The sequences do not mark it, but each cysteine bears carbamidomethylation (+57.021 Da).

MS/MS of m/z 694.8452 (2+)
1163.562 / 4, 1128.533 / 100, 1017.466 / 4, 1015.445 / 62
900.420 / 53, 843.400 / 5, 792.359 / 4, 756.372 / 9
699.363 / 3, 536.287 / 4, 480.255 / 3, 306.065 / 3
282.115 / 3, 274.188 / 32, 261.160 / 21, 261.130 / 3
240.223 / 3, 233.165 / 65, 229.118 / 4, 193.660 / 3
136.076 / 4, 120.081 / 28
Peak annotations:
mz,ion
120.081,Imm-F
136.076,Imm-Y
229.118,internal-LD
233.165,a2
261.160,b2
274.188,y2
536.287,y4
756.372,y6
843.400,y7
900.420,y8
1015.445,y9
1128.533,y10
Suggested sequence: FILDGSGYFDVR (almost certain)
Theoretical neutral mass: 1387.6772 Da | Matched intensity: 92% | Protein match: Acireductone dioxygenase (LOC113501730, A0A7E5WF00) | Protein positions: 98-109 | Taxon: Trichoplusia ni | Order not shown by the fragments: F1-I2, G7-Y8, F9-D10, V11-R12

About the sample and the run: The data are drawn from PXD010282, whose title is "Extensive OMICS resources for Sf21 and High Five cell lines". Species in the dataset: Spodoptera frugiperda and Trichoplusia ni. The sample: strain: High Five; material: cells; extract: tryptic peptides, high pH reversed-phase prefractionated; method: MaxQuant Andromeda peak list, HCD FTMS. Peptides were generated by digestion with trypsin. These are deconvoluted peaks, so an ion of higher charge, the precursor included, can appear at its 1+ m/z.